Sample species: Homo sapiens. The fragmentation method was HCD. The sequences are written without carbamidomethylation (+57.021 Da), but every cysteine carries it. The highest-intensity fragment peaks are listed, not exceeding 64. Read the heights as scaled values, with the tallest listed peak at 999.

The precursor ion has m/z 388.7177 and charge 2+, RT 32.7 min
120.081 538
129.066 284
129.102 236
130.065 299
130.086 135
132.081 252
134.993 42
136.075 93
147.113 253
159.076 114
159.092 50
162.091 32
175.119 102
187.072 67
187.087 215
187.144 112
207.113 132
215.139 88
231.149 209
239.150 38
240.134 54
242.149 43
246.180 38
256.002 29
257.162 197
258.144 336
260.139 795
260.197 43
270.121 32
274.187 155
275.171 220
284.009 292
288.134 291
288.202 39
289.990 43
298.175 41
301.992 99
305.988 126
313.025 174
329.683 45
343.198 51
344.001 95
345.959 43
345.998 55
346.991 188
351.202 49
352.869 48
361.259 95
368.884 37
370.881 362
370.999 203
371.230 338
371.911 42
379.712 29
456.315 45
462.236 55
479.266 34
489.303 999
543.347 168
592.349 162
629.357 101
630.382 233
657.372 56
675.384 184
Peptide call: TWTLQK
Confidence: very likely
Other possibilities: none
Modifications: none
Precursor error: -2.6 ppm
Bonds covered: 4 of 5
Order not fixed by the main ion series: T3-L4
Identified fragments: {"y1": 147.113, "y2": 275.171, "y4": 489.303, "y5": 675.384, "b2": 288.134, "y1-H2O": 129.102, "y1-NH3": 130.086, "y2-H2O": 257.162, "y2-NH3": 258.144, "y3-NH3": 371.230, "y5-H2O": 657.372, "y5-NH3^2+": 329.683, "b2-H2O": 270.121, "a2": 260.139, "p-H2O^2+": 379.712, "TLQ internal": 343.198, "imm(W)": 159.092}